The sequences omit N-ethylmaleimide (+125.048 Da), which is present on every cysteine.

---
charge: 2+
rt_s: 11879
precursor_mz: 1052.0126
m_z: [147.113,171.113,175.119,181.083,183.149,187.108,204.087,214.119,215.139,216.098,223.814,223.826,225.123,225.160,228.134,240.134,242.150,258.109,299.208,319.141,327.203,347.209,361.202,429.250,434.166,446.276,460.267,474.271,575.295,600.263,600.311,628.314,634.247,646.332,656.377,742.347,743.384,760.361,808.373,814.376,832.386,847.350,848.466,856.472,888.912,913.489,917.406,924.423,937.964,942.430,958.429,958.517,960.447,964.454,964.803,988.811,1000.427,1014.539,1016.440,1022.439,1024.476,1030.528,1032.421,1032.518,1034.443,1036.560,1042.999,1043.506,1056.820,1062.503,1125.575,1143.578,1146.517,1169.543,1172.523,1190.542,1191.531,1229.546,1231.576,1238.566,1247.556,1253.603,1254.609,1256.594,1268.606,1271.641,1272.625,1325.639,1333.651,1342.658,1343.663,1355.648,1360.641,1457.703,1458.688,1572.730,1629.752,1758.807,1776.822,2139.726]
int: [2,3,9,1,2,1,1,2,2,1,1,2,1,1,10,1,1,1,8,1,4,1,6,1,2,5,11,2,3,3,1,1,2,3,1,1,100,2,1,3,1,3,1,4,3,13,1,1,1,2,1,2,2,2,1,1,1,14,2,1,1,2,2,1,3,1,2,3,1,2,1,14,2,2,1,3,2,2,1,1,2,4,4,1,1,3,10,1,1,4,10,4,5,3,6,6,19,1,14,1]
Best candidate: GIGVFGNDAQ[+0.9840]ETGIPADVWR (90%)
Modifications: deamidation on Q10
Monoisotopic mass: 2102.0069 Da
Explained intensity: 78%
Backbone bonds with an ion: 18 of 19
Observed mass: 2102.011 Da
Order not fixed by the main ion series: G1-I2
What each peak is: 743.38 is y6, 1629.75 is y15, 1776.82 is y16, 1143.58 is y10, 1014.54 is y9, 913.49 is y8, 460.27 is y3, 1343.66 is y12, 1272.63 is y11, 228.13 is b3, 175.12 is y1, 299.21 is a4, 361.20 is y2, 1572.73 is y14, 1458.69 is y13, 446.28 is a5, 1360.64 is b14, 856.47 is y7, 327.20 is b4, 1254.61 is y11-H2O, 171.11 is b2, 575.30 is y4, 646.33 is y5, 888.91 is y16++, 1043.51 is p-NH3++, 1457.70 is b15, 1190.54 is b12, 814.38 is b9-NH3, 760.36 is b8, 1247.56 is b13, 960.45 is b10, 434.17 is internal FGND, 1229.55 is b13-H2O, 474.27 is b5, 1043.00 is p-H2O++, 942.43 is b10-H2O, 628.31 is b7-NH3, 1125.58 is y10-H2O, 1758.81 is y16-H2O, 319.14 is internal FGN, 1172.52 is b12-H2O, 1325.64 is y12-H2O, 742.35 is b8-H2O

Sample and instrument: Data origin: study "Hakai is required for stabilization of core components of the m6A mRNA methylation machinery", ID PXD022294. The sample under study is from Drosophila melanogaster. Recorded for this sample: strain: S2R+; material: cells; genotype: control knockdown (lacZ dsRNA). Proteolysis: trypsin. Spectra from Q Exactive Plus, fragmentation method HCD.